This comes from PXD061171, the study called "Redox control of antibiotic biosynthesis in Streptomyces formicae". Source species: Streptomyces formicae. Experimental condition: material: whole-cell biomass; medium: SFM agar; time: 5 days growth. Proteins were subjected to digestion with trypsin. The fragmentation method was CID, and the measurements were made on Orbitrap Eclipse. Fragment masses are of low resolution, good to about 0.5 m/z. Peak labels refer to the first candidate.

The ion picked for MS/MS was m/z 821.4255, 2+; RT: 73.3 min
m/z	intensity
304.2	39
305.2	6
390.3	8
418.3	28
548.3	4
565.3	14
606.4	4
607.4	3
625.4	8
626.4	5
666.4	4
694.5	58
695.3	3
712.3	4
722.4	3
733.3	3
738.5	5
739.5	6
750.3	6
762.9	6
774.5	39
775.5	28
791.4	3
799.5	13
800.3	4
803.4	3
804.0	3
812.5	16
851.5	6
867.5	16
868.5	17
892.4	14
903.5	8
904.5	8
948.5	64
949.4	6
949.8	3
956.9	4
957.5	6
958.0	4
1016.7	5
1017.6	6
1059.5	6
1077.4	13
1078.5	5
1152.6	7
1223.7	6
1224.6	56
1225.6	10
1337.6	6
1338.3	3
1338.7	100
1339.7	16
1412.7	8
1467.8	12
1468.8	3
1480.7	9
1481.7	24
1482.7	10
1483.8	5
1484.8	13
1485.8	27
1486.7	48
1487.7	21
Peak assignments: 304.2 (y2) | 750.3 (y6) | 851.5 (y7) | 948.5 (y8) | 1077.4 (y9) | 1224.6 (y10) | 418.3 (b1) | 565.3 (b2) | 694.5 (b3) | 791.4 (b4) | 892.4 (b5) | 1152.6 (b7) | 1223.7 (b8) | 1338.7 (b9) | 1467.8 (b10) | 733.3 (y6-NH3) | 1059.5 (y9-H2O) | 390.3 (a1) | 666.4 (a3) | 812.5 (precursor-H2O²⁺) | 695.3 (b3+i) | 949.4 (y8+i) | 1078.5 (y9+i) | 1225.6 (y10+i) | 1339.7 (b9+i) | 1468.8 (b10+i)
Assignment: (+304.21)-LFEPTPYADER (99%)
Modified residues: a TMTpro tag on the N-terminus
Theoretical neutral mass: 1640.8371 Da
Bond coverage: 9 of 10
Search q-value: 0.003
Source protein: dTDP-4-dehydrorhamnose 3,5-epimerase (KY5_0148c, A0A291Q0Z2)
Position in protein: 14-24
Taxon: Streptomyces formicae
Neutral mass: 1640.836 Da
Stretches of unproven order: P6-Y7